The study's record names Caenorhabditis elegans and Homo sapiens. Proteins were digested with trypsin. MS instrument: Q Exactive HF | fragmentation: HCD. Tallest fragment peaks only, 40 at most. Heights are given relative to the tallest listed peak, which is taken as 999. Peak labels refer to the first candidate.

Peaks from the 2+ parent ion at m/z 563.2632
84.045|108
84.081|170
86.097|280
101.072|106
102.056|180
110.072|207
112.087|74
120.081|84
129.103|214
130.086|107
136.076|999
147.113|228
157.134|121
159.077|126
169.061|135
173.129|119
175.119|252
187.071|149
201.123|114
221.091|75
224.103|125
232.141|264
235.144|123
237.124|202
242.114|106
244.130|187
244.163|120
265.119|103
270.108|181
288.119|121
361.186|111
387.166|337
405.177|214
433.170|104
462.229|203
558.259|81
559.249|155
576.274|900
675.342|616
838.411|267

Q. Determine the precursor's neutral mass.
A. 1124.512 Da, which is the difference m/z − 1.00728 multiplied by 2.

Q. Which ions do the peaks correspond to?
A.
| m/z | ion |
|---|---|
| 175.119 | y1 |
| 232.141 | y2 |
| 361.186 | y3 |
| 462.229 | y4 |
| 576.274 | y5 |
| 675.342 | y6 |
| 838.411 | y7 |
| 187.071 | b2 |
| 288.119 | b3 |
| 558.259 | y5-H2O |
| 559.249 | y5-NH3 |
| 169.061 | b2-H2O |
| 270.108 | b3-H2O |
| 433.170 | b4-H2O |
| 102.056 | a1 |
| 159.077 | a2 |
| 237.124 | TY-CO internal |
| 265.119 | TY internal |
| 84.045 | imm E-H2O |
| 112.087 | imm R-NH3 |
| 136.076 | imm Y |

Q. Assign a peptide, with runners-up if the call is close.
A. EGTYVNTEGR
Match probability: 0.99

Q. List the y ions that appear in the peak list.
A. y1, y2, y3, y4, y5, y6 and y7.

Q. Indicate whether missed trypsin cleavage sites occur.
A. Zero.

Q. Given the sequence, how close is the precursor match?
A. Referenced to the computed m/z of 563.2622, the error is +1.8 ppm.